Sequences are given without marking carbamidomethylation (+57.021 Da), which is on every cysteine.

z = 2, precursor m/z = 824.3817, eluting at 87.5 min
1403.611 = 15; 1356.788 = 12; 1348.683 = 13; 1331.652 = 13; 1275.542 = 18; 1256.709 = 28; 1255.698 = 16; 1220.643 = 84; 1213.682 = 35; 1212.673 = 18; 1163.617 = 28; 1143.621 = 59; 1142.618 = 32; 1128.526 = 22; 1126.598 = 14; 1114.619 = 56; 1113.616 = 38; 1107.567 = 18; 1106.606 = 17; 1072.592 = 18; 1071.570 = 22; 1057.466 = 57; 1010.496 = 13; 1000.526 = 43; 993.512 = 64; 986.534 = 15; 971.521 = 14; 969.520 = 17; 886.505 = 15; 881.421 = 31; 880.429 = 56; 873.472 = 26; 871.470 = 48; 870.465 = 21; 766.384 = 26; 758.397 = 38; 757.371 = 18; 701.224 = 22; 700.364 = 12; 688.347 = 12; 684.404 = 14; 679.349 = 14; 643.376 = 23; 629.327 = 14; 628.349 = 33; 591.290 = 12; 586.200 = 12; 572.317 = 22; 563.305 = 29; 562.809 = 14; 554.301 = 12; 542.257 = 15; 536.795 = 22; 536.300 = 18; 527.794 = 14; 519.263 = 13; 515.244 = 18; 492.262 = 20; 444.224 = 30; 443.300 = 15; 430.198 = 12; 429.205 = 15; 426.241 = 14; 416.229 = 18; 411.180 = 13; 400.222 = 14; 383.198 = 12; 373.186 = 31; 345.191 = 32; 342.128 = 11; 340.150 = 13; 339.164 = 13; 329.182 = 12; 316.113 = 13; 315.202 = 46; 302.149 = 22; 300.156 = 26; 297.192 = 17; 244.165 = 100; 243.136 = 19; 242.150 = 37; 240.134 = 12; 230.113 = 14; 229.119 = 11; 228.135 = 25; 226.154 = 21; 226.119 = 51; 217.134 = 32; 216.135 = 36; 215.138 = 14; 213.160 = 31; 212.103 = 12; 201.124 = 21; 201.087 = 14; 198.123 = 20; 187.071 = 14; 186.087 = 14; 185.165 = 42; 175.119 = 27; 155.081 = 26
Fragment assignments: 244.165: y2 +PK, 1057.466: y9, 302.149: b3 +FPG, 373.186: b4 +A, 591.290: b6 +FA, 688.347: b7 +P, 226.154: y2-H2O, 217.134: a2, 345.191: a4
Candidate: FPGAFAPEDEDDLPK - 0.90
Modifications: none | Formula: C75H106N16O26 | Calculated monoisotopic mass: 1646.7464 Da | Precursor error: +1.5 ppm | Protein match: Dual-action ribosomal maturation protein DarP (darP, Q1LK78)
Probably mixed in: ADLQGGLLNSSAAGFAR/2 at m/z 824.43, with 175.119: y1, 187.071: b2, 300.156: b3, 542.257: b6, 679.349: y7, 766.384: y8, 880.429: y9, 993.512: y10, 1163.617: y12, 1220.643: y13

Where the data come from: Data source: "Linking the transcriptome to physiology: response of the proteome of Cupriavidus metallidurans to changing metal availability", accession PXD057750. organism=Cupriavidus metallidurans CH34. Sample conditions: medium: Tris-buffered mineral salt medium with sodium gluconate. The protein sample was treated with trypsin for digestion. Spectra were acquired by HCD fragmentation; the instrument was Orbitrap Exploris 480.